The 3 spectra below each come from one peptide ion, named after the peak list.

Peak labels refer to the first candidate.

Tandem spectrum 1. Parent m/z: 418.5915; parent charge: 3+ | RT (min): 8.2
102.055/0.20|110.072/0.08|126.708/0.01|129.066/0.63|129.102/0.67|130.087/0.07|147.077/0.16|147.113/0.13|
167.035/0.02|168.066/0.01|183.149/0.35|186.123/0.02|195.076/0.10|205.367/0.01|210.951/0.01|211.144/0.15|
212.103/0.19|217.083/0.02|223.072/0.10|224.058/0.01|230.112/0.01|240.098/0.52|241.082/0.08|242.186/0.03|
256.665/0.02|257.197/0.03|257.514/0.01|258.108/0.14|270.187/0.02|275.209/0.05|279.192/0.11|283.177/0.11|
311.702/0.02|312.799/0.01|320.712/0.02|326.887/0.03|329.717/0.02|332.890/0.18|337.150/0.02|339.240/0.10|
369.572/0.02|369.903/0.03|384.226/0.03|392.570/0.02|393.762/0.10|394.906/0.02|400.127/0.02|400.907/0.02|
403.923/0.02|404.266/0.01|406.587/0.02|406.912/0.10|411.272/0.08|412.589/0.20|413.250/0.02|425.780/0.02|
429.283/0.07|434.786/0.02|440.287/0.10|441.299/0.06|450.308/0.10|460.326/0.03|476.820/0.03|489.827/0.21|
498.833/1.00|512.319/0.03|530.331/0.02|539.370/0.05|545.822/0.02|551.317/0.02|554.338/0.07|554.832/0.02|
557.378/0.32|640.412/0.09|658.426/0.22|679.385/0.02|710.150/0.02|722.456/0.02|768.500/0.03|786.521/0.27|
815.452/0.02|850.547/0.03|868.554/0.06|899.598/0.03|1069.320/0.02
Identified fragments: y1 (147.113), y2 (275.209), y4 (460.326), y5 (557.378), y5++ (279.192), y6 (658.426), y6++ (329.717), y7 (786.521), y7++ (393.762), y8 (899.598), y8++ (450.308), y9++ (498.833), y9+++ (332.890), b2 (258.108), y1-H2O (129.102), y1-NH3 (130.087), y2-H2O (257.197), y6-H2O (640.412), y6-H2O++ (320.712), y8-H2O++ (441.299), y9-H2O++ (489.827), b2-H2O (240.098), b2-NH3 (241.082), b3-H2O (337.150), b6-H2O (679.385), b10-NH3++ (545.822), a1 (102.055), a2 (230.112), parent-H2O+++ (412.589), int PL-CO (183.149), int GK (186.123), int PL (211.144), int LK (242.186), int PGK (283.177), int PLK (339.240), int KTPG (384.226), int PGKK (411.272), int PLKT (440.287)
Putative peptide: EQPLKTPGKKK
Confidence in the match: 99%
Lower-ranked matches: nothing close

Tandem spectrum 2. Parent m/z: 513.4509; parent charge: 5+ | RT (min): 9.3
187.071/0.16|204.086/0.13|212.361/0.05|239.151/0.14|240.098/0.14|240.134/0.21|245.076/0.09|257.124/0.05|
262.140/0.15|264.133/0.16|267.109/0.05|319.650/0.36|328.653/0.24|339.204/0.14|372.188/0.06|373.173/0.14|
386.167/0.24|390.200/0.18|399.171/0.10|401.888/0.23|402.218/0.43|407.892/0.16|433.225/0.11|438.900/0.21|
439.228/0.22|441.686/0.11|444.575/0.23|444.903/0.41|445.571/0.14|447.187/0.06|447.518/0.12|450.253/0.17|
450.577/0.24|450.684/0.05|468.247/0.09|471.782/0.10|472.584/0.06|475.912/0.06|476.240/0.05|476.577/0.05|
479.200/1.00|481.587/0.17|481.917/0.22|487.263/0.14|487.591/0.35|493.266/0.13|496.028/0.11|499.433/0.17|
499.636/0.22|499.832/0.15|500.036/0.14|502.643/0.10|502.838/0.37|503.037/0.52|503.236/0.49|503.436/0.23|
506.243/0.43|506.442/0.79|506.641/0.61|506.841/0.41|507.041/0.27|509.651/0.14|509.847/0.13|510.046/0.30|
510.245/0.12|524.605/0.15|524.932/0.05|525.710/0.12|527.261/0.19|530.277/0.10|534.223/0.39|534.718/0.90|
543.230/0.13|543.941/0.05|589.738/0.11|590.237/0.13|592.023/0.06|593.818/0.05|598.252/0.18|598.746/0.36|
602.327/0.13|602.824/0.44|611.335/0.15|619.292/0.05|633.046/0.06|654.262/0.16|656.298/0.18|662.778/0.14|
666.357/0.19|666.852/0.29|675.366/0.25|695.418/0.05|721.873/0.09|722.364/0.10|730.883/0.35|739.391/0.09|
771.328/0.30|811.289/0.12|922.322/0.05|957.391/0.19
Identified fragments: y2 (262.140), y3 (390.200), y4 (527.261), y4++ (264.133), y5 (656.298), y5++ (328.653), y6 (771.328), y6++ (386.167), y7++ (450.684), y8 (957.391), y8++ (479.200), y9++ (543.230), b10++ (611.335), b10+++ (407.892), b11++ (675.366), b11+++ (450.577), b12++ (739.391), b12+++ (493.266), y3-H2O (372.188), y3-NH3 (373.173), y5-H2O++ (319.650), y7-H2O++ (441.686), y9-H2O++ (534.223), y9-NH3++ (534.718), y10-H2O++ (598.252), y10-NH3++ (598.746), y11-NH3++ (662.778), b2-H2O (239.151), b2-NH3 (240.134), b3-NH3 (339.204), b4-NH3 (468.247), b6-NH3 (695.418), b10-H2O++ (602.327), b10-NH3++ (602.824), b11-H2O++ (666.357), b11-NH3++ (666.852), b12-NH3++ (730.883), parent-H2O^5 (509.651), parent-NH3^5 (509.847), int GE (187.071), int ED (245.076), int QQ (257.124), int HE (267.109), parent-NH3^5 isotope (510.046), parent-NH3^5 2nd isotope (510.245)
Putative peptide: QKVEKVKHEDQQQGEDEHQDK via the M+1 peak
Confidence in the match: 90%
Lower-ranked matches: nothing close

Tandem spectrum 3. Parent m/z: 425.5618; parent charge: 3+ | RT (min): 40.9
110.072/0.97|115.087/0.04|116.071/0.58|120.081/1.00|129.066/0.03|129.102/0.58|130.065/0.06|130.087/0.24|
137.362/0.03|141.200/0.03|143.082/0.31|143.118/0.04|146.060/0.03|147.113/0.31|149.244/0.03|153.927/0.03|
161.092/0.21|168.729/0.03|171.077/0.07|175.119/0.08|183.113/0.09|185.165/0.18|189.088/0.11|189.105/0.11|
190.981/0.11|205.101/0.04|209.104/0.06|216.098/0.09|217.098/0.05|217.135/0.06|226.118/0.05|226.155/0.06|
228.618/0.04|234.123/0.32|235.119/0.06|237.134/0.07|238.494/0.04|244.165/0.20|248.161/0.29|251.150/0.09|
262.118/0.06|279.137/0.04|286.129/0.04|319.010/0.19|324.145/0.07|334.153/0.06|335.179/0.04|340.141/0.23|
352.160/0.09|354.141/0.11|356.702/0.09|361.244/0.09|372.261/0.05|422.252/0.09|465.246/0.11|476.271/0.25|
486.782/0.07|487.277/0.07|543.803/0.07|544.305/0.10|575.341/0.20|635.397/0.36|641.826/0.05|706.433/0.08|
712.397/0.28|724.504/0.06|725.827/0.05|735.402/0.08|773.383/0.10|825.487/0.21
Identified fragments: y1 (147.113), y2 (248.161), y3 (361.244), y4 (476.271), y5 (575.341), y6 (712.397), y6++ (356.702), y7 (825.487), y8++ (486.782), y9++ (543.803), b2 (189.088), y1-H2O (129.102), y1-NH3 (130.087), y2-NH3++ (116.071), b2-H2O (171.077), a2 (161.092), int TN (216.098), int NF-CO (234.123), int HV (237.134), int LH (251.150), int NF (262.118), int HVD (352.160), int LHVD (465.246), imm H (110.072), imm F (120.081)
Putative peptide: STNFLHVDITK
Confidence in the match: 99%
Lower-ranked matches: nothing close

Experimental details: Sample source (organism): Homo sapiens. For digestion, trypsin was used. Tandem mass spectra were obtained by HCD.